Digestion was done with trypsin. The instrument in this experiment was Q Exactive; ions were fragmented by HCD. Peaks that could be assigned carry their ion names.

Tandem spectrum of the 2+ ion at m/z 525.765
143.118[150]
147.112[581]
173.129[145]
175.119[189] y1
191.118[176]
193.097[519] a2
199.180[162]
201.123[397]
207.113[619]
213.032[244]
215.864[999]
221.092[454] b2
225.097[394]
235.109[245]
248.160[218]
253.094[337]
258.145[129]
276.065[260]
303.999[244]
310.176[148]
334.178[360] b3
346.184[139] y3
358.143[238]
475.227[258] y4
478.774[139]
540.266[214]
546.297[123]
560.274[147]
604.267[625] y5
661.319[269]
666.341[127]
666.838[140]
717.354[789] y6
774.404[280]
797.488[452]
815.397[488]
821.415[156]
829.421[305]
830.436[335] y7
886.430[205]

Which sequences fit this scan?
GYLLEENGR
ID confidence: 99%